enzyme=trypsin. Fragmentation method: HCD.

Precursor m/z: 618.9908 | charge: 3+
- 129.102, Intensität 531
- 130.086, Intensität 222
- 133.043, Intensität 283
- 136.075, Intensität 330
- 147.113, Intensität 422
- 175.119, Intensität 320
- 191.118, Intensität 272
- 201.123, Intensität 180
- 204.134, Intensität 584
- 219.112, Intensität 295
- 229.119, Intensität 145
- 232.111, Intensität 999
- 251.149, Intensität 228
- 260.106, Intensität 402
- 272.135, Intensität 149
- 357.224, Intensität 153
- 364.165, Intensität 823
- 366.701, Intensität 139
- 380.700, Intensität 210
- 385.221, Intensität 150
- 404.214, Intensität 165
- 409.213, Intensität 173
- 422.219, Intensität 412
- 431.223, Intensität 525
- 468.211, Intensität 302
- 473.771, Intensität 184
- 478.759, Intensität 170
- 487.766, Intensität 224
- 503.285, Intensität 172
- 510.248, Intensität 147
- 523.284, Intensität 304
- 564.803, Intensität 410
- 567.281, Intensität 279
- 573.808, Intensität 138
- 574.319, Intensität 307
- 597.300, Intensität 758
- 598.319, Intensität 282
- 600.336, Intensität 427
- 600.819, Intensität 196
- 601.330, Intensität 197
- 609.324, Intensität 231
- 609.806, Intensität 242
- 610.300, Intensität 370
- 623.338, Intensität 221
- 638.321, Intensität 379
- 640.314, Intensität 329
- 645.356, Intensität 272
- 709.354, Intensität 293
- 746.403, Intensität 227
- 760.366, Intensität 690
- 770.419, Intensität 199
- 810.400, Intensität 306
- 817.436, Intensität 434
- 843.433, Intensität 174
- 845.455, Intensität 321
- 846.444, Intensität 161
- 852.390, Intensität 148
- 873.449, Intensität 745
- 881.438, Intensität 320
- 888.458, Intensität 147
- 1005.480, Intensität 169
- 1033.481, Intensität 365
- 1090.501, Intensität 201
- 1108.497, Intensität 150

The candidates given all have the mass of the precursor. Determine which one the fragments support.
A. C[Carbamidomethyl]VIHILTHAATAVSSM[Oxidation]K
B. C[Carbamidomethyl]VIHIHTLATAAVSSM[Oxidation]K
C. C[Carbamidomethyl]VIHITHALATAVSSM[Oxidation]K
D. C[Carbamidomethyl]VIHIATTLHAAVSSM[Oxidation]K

B, C[Carbamidomethyl]VIHIHTLATAAVSSM[Oxidation]K. Series b and y, matched ions: 12 for A, 16 for B, 11 for C and 10 for D.

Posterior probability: 0.99
Ions assigned: 147.11 -> y1; 468.21 -> y4; 567.28 -> y5; 638.32 -> y6; 709.35 -> y7; 810.40 -> y8; 881.44 -> y9; 260.11 -> b2; 510.25 -> b4; 623.34 -> b5; 380.70 -> b6^2+; 431.22 -> b7^2+; 487.77 -> b8^2+; 523.28 -> b9^2+; 573.81 -> b10^2+; 609.32 -> b11^2+; 129.10 -> y1-H2O; 130.09 -> y1-NH3; 404.21 -> y4-CH4SO; 503.29 -> y5-CH4SO; 574.32 -> y6-CH4SO; 645.36 -> y7-CH4SO; 746.40 -> y8-CH4SO; 817.44 -> y9-CH4SO; 843.43 -> b7-H2O; 422.22 -> b7-H2O^2+; 478.76 -> b8-H2O^2+; 564.80 -> b10-H2O^2+; 133.04 -> a1; 232.11 -> a2